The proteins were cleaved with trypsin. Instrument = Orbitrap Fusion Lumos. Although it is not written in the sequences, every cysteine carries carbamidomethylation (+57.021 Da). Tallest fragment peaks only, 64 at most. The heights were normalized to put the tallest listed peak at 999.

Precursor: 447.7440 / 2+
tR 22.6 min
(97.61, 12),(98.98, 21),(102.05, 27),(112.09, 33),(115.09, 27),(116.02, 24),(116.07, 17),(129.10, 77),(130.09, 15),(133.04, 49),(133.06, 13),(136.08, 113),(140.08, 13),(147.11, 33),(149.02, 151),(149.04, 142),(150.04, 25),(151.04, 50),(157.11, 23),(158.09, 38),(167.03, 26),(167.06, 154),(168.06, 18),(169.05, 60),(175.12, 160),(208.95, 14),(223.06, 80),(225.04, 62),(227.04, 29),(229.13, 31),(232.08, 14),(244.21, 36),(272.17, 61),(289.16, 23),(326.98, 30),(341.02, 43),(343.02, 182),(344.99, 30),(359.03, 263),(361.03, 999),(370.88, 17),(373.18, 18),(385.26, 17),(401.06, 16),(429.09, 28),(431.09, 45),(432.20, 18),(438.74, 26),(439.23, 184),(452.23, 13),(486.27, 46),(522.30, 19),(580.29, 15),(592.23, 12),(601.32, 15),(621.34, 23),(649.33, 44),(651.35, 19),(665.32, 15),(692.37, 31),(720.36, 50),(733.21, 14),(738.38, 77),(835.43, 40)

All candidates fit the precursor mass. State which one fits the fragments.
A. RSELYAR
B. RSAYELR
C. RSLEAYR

RSELYAR, candidate A. Number of matched b and y ions: 8 for A, 4 for B and 5 for C.

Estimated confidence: confident, 99%
Peak identities:
  102.05 imm(E)
  112.09 imm(R-17)
  136.08 imm(Y)
  157.11 y_1-18
  158.09 y_1-17
  175.12 y_1
  229.13 y_2-17
  373.18 b_3
  438.74 prec-18^2+
  439.23 prec-17^2+
  486.27 b_4
  522.30 y_4
  621.34 a_5
  649.33 b_5
  651.35 y_5
  692.37 a_6
  720.36 b_6
  738.38 y_6